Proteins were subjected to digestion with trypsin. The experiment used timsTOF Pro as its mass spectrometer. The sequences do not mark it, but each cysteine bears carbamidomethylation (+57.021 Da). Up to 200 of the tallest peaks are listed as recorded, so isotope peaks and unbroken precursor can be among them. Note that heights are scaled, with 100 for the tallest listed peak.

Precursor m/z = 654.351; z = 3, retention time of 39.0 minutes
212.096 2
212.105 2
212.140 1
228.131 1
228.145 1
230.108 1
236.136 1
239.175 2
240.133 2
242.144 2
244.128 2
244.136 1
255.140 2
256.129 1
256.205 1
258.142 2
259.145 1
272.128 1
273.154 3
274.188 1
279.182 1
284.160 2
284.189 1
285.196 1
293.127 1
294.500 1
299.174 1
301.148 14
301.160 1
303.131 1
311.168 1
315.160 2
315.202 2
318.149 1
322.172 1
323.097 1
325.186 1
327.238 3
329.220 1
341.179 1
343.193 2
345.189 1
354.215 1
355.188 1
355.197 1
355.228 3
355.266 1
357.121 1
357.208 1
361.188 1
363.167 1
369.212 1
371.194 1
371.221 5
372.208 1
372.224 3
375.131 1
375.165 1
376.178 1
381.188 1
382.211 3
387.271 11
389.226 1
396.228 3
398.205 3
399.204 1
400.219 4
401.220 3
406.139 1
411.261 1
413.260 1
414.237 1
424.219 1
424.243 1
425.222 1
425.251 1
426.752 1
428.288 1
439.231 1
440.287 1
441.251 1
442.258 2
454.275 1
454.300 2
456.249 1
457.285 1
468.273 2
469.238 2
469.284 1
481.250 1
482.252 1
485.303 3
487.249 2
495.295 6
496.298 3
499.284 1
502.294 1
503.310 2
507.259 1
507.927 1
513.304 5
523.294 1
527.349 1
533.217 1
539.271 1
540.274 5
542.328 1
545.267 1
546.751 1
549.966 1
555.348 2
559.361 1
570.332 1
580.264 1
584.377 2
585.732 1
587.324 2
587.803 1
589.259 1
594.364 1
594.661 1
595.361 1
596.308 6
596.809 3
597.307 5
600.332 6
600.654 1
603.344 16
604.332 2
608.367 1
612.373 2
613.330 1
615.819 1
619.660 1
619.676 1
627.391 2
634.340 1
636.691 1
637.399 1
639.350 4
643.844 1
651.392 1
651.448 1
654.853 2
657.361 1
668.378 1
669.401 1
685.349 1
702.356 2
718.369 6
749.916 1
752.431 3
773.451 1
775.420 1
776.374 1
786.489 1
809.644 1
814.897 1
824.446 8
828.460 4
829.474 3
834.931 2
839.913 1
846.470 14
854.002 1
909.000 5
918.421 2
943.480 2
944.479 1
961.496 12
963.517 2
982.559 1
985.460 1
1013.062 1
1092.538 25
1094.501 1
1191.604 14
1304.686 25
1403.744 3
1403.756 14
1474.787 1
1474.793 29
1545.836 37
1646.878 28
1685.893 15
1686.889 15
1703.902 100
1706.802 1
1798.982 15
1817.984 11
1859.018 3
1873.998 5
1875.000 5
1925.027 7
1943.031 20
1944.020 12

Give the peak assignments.
274.188  y2
387.271  y3
502.294  y4
603.344  y5
718.369  y6
846.470  y7
961.496  y8
481.250  y8^2+
1092.538  y9
1191.604  y10
596.308  y10^2+
1304.686  y11
1403.756  y12
1474.793  y13
1545.836  y14
1646.878  y15
1703.902  y16
909.000  y17^2+
1873.998  y18
258.142  b3
315.160  b4
487.249  b6
657.361  b8
828.460  y7-18
943.480  y8-18
587.803  y10-17^2+
643.844  y11-18^2+
1685.893  y16-18
1798.982  y17-18
240.133  b3-18
398.205  b5-18
469.238  b6-18
540.274  b7-18
639.350  b8-18
752.431  b9-18
613.330  b13-18^2+
244.128  internal DK
301.148  internal GTAA
399.204  b5-18 13C
596.809  y10^2+ 13C
597.307  y10^2+ 13C2
944.479  y8-18 13C
1686.889  y16-18 13C
1875.000  y18 13C

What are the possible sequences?
SGLGTAAVIVMDKDTDLVR
How sure: 0.99

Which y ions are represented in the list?
y2, y3, y4, y5, y6, y7, y8, y9, y10, y11, y12, y13, y14, y15, y16, y17 and y18.

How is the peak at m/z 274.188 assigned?
At m/z 274.188 the ion is y2, which denotes the last 2 residues (VR), charge 1+.

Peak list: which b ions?
b3, b4, b6 and b8.